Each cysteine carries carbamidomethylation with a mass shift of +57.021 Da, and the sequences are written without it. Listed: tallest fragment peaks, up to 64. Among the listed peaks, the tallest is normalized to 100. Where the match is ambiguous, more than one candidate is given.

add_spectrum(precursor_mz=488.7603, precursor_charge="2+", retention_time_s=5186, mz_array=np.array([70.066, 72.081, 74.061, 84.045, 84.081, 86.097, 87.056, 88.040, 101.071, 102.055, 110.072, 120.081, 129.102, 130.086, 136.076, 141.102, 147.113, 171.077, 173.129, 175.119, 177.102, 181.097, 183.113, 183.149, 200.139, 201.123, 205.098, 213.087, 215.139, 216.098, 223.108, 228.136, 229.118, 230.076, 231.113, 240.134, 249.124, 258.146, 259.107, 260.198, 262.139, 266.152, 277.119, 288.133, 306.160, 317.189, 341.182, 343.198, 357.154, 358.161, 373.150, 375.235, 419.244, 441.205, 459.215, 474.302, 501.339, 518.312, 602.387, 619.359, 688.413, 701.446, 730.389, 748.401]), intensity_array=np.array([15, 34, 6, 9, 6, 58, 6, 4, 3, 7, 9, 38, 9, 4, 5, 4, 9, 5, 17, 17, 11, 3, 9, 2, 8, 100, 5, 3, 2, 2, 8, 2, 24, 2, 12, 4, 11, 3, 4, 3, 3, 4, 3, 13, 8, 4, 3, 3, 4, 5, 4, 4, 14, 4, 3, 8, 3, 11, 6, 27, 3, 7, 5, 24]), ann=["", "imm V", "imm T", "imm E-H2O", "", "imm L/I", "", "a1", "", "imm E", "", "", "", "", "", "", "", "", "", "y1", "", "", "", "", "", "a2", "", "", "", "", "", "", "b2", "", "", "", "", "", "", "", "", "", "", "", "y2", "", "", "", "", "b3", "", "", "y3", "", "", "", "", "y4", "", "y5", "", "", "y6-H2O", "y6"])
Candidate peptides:
1. DLETVIMR, 0.99
PTMs: none
Theoretical neutral mass: 975.5059 Da
Precursor mass error: +0.1 ppm
Share of listed intensity explained: 54%
Backbone bonds with an ion: 6 of 7
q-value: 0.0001
Protein match: sn-1-specific diacylglycerol lipase (NEMVEDRAFT_v1g93878, A7RUI5)
Position in protein: 500-507
Species: Nematostella vectensis
Observed mass: 975.506 Da
Order not fixed by the main ion series: D1-L2

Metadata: Sample origin: Nematostella vectensis. Cleaved with trypsin. Note that the data were acquired on Q Exactive with HCD fragmentation.